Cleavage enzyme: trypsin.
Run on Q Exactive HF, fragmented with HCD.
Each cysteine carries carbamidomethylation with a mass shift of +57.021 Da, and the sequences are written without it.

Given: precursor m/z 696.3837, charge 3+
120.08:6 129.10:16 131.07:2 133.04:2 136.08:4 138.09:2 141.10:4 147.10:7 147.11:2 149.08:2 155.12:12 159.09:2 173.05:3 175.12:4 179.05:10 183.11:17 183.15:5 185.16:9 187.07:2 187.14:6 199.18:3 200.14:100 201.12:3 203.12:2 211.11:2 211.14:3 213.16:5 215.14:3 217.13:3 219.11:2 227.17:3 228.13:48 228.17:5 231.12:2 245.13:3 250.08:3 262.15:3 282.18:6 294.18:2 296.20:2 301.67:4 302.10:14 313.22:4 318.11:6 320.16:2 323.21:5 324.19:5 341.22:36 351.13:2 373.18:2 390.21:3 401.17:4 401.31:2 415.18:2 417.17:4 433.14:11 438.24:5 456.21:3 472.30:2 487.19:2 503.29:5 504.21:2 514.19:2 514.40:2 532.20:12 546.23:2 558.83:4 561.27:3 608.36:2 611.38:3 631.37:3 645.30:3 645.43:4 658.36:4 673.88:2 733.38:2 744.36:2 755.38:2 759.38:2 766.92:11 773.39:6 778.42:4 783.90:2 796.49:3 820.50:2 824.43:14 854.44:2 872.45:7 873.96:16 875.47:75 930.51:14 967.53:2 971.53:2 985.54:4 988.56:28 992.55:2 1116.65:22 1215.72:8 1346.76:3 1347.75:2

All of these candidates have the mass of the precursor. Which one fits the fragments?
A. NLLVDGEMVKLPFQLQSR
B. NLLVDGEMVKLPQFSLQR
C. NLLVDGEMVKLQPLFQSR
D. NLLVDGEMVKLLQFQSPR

Best fit: A
b and y ions matched in the spectrum: 20 for A, 18 for B, 18 for C and 16 for D.

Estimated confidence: 0.99
Ion assignments: 120.08 imm F, 173.05 int DG, 175.12 y1, 183.15 int LP-CO, 185.16 int LV-CO, 187.07 int GE, 199.18 int LL-CO, 200.14 a2, 211.11 b2-NH3, 211.14 int LP, 213.16 int LV, 227.17 int LL, 228.13 b2, 228.17 int VK, 231.12 int MV, 245.13 y2-NH3, 262.15 y2, 302.10 int DGE, 313.22 a3, 318.11 int GEM, 323.21 b3-H2O, 324.19 b3-NH3, 341.22 b3, 373.18 y3-NH3, 390.21 y3, 401.17 int VDGE, 433.14 int DGEM, 438.24 y7^2+, 472.30 int MVKL, 503.29 y4, 558.83 y9^2+, 608.36 y10^2+, 673.88 y11^2+, 766.92 y13^2+, 778.42 y6, 824.43 y14^2+, 873.96 y15^2+, 875.47 y7, 930.51 y16^2+, 971.53 y8-NH3, 988.56 y8, 1116.65 y9, 1215.72 y10, 1346.76 y11